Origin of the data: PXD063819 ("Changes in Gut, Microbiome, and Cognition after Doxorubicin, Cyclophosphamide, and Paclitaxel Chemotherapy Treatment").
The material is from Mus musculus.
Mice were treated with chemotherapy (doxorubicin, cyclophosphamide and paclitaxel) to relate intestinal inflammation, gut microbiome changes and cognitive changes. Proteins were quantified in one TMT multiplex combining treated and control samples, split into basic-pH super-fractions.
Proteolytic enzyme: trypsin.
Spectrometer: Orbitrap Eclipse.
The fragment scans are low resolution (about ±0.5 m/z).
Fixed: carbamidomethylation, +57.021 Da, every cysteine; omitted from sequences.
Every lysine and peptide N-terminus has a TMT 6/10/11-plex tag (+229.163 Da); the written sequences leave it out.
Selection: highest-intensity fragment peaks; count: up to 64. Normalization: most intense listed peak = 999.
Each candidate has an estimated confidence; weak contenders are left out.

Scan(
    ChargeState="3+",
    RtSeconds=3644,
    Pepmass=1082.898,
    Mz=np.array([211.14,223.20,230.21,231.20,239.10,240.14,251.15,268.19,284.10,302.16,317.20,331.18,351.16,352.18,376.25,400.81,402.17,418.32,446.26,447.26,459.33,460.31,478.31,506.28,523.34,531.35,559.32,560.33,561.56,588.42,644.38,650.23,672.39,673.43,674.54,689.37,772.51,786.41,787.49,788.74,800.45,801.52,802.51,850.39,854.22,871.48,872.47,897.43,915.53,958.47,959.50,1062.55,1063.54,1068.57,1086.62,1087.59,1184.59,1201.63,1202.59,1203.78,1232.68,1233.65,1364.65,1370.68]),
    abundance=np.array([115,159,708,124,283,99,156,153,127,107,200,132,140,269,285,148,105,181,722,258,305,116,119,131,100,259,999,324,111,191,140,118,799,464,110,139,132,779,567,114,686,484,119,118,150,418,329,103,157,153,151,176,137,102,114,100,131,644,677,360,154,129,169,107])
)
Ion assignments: 376.25 is y1; 523.34 is y2; 850.39 is y5; 317.20 is b1; 446.26 is b2; 559.32 is b3; 672.39 is b4; 800.45 is b5; 871.48 is b6; 958.47 is b7; 1086.62 is b8; 1201.63 is b9; 854.22 is b14 2+; 506.28 is y2-NH3; 1068.57 is b8-H2O; 1184.59 is b9-NH3; 418.32 is a2; 531.35 is a3; 772.51 is a5; 644.38 is a4 or y15-H2O 3+; 447.26 is b2 iso1; 560.33 is b3 iso1; 673.43 is b4 iso1
Peptide: SELIQASQDPAVTHLMGLFEPTEM(ox)K
Conf.: 98%
Other candidates: none found
Calculated monoisotopic mass: 3245.6718 Da | Intensity explained: 46% | Cleavages seen: 13 of 24 | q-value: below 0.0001 | Source protein: Alkaline phosphatase (Alpi, F8VPQ6) | Protein positions: 271-295 | Observed mass: 3245.672 Da